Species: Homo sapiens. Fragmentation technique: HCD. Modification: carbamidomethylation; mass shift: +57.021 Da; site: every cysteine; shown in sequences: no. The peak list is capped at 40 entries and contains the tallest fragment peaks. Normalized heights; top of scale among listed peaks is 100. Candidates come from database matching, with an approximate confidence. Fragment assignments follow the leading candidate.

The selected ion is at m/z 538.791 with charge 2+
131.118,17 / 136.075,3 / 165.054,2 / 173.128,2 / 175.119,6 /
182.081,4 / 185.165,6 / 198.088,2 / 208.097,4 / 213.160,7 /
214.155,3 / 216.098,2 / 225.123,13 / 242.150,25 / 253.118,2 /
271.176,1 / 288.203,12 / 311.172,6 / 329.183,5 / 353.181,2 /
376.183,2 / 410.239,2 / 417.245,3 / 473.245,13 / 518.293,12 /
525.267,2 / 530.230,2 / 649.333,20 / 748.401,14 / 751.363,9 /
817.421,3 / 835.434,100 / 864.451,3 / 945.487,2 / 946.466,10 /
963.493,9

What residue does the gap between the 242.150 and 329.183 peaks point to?
Difference 87.033, in line with serine (S) (residue mass 87.032).

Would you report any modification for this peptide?
Modifications to report: none.

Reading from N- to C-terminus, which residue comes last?
That is arginine (R).

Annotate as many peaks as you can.
175.119 -> y1, 288.203 -> y2, 417.245 -> y3, 518.293 -> y4, 649.333 -> y5, 748.401 -> y6, 835.434 -> y7, 963.493 -> y8, 242.150 -> b2, 329.183 -> b3, 271.176 -> y2-NH3, 817.421 -> y7-H2O, 945.487 -> y8-H2O, 946.466 -> y8-NH3, 473.245 -> y8-H2O++, 225.123 -> b2-NH3, 311.172 -> b3-H2O, 410.239 -> b4-H2O, 214.155 -> a2, 198.088 -> int. QS-H2O, 216.098 -> int. QS

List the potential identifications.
{"IQSVMTEIR": "secure"}

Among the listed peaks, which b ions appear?
b2 and b3.

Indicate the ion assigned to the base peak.
m/z 835.434 = y7; the last 7 residues (SVMTEIR), charge 1+.

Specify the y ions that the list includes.
y1, y2, y3, y4, y5, y6, y7 and y8.